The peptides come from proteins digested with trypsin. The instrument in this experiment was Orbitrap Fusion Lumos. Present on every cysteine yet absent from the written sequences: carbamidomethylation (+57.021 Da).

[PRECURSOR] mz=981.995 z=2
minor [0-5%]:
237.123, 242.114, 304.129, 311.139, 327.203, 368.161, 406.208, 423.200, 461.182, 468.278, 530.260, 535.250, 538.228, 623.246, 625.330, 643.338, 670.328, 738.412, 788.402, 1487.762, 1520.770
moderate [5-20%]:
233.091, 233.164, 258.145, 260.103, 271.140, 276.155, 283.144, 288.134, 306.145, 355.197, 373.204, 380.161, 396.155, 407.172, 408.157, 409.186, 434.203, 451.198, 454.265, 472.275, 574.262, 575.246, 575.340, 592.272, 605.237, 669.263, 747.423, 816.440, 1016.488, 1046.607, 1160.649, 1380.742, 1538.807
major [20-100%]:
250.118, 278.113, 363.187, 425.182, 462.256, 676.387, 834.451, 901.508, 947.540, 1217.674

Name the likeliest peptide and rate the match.
- NYFGTYGNVISATIVSEK (confidence 0.99)

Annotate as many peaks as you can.
250.118,a(2)
258.145,y(2)-H2O
260.103,b(2)-H2O
271.140,internal-GNV
276.155,y(2)
278.113,b(2)
283.144,internal-YF-CO
288.134,internal-FGT-H2O
306.145,internal-FGT
311.139,internal-YF
327.203,internal-NVI
363.187,y(3)
368.161,internal-YFG
407.172,b(3)-H2O
408.157,b(3)-NH3
425.182,b(3)
434.203,internal-YGNV
462.256,y(4)
575.340,y(5)
676.387,y(6)
747.423,y(7)
816.440,y(8)-H2O
834.451,y(8)
947.540,y(9)
1046.607,y(10)
1160.649,y(11)
1217.674,y(12)
1380.742,y(13)
1538.807,y(15)

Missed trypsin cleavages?
No, none.

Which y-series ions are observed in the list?
y2, y3, y4, y5, y6, y7, y8, y9, y10, y11, y12, y13 and y15.

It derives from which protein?
RRM domain-containing protein (g.16181, A0A1B6F5T8, Cuerna arida), residues 126 to 143; number of other genes with the same peptide: 1.